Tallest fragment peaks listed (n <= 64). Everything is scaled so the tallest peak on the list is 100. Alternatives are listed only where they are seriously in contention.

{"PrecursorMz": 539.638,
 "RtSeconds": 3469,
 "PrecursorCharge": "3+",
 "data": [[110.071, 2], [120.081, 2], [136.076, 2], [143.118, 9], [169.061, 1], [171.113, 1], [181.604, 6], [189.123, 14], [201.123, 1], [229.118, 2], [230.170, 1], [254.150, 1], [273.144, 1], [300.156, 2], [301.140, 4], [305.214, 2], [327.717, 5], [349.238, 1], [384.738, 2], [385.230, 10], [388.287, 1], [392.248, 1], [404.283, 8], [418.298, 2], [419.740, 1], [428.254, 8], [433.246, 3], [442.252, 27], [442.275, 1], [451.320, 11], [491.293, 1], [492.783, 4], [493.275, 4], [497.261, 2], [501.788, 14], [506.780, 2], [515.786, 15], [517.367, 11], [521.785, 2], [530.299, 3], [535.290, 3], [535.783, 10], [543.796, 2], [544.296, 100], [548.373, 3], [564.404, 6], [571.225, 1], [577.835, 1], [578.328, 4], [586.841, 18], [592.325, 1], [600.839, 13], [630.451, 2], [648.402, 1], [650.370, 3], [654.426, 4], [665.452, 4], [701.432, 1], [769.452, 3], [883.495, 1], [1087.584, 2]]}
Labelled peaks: b7++ = 544.30, b5++ = 442.25, b6++ = 515.79, y2+ = 189.12, b8++ = 600.84, b2+ = 517.37, b4++ = 385.23, b7-NH3++ = 535.78, b1+ = 404.28, b3++ = 327.72, b3+ = 654.43, b7-H2O++ = 535.29, b4+ = 769.45, b5-H2O++ = 433.25, b9++ = 650.37, internal VE = 229.12, Imm-H = 110.07, whole tag = 305.21, y3-H2O+ = 300.16, b7+ = 1087.58, b6-H2O++ = 506.78, Imm-F = 120.08, internal VE-CO = 201.12, y2-H2O+ = 171.11, b5+ = 883.50, b8-NH3++ = 592.33
Call: (tmtpro)-VIHDNFGIVEGL 99%
Chemical formula: C68[13C]7H118N16[15N]2O21
Theoretical neutral mass: 1615.8894 Da
Cleavages seen: 10 of 11
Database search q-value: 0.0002
Measured neutral mass: 1615.892 Da
Specificity: one end was not made by the enzyme
Stretches of unproven order: G11-L12

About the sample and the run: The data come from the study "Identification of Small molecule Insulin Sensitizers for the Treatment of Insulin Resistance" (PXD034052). The sample was prepared from Mus musculus. The study develops a luminescence-based high-throughput assay for GLUT4 translocation and identifies a small-molecule insulin sensitizer that acts through Unc119 proteins, independently of PPAR. Proteomics samples were TMTpro 16-plex labelled, pooled and fractionated, so each run holds a mix of conditions. Conditions of this sample: multiplex: pooled TMTpro-16plex channels of mixed experimental conditions. Enzyme used for proteolysis: trypsin. Fragmentation: HCD; instrument: Orbitrap Eclipse.